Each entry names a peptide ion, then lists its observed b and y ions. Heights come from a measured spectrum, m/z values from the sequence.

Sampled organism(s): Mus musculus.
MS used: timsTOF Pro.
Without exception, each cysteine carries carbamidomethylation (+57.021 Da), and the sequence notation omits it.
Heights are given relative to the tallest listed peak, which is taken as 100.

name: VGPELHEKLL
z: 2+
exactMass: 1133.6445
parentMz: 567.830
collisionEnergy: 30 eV
x: [373.2809,383.1925,496.2766,502.3235,633.3355,639.3824,752.4665,762.3781,881.5091,890.4730,978.5618,1003.5571,1035.5834]
y: [42,15,28,24,33,100,44,31,43,37,39,9,35]
label: ["y3","b4","b5","y4","b6","y5","y6","b7","y7","b8","y8","b9","y9"]

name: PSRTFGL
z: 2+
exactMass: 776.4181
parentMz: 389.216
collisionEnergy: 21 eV
x: [341.1932,437.2395,442.2408,589.3093,593.3406,646.3307,680.3726]
y: [8,23,25,38,19,48,100]
label: ["b3","y4","b4","b5","y5","b6","y6"]

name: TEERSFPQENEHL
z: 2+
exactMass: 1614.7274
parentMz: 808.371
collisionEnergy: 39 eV
x: [360.1401,398.2034,512.2463,516.2413,641.2889,750.3417,769.3475,847.3945,866.4003,975.4531,1100.5007,1104.4956]
y: [56,59,24,35,27,79,55,41,100,37,56,47]
label: ["b3","y3","y4","b4","y5","b6","y6","b7","y7","b8","y9","b9"]

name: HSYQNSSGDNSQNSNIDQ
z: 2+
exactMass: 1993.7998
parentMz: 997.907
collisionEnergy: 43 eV
x: [375.1874,388.1616,489.2303,516.2202,576.2624,630.2631,690.3053,717.2951,804.3271,818.3639,861.3486,976.3755,1090.4185]
y: [70,63,75,49,73,100,95,23,63,11,11,55,58]
label: ["y3","b3","y4","b4","y5","b5","y6","b6","b7","y7","b8","b9","b10"]

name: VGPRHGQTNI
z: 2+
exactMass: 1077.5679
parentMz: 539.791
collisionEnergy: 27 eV
x: [347.1925,410.2510,475.2511,532.2726,547.3099,604.3314,669.3315,732.3900,825.4326,833.4377,922.4854,947.4806,979.5068]
y: [28,48,50,37,52,24,27,100,7,52,44,16,24]
label: ["y3","b4","y4","y5","b5","b6","y6","b7","y7","b8","y8","b9","y9"]

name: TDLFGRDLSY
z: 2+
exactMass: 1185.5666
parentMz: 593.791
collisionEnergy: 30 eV
x: [330.1660,690.3569,710.3468,805.3839,857.4152,918.4680,970.4993,1005.5000,1085.5262]
y: [52,66,59,80,100,71,76,94,11]
label: ["b3","b6","y6","b7","y7","b8","y8","b9","y9"]

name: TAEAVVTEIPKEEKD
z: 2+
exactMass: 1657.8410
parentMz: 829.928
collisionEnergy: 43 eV
x: [302.1347,373.1718,472.2402,520.2249,571.3086,672.3563,745.3727,801.3989,858.4567,914.4829,987.4993,1088.5470]
y: [22,100,46,38,28,24,66,34,47,6,6,49]
label: ["b3","b4","b5","y4","b6","b7","y6","b8","y7","b9","y8","y9"]

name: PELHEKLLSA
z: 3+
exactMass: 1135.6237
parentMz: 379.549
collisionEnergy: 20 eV
x: [340.1867,367.6952,399.2294,424.2372,455.7715,477.2456,480.7793,520.2928,524.2953,531.3501,606.2882,660.3926,734.3832,847.4672]
y: [48,68,44,87,50,39,100,77,39,42,79,25,44,32]
label: ["b3","b6^2+","y7^2+","b7^2+","y8^2+","b4","b8^2+","y9^2+","b9^2+","y5","b5","y6","b6","b7"]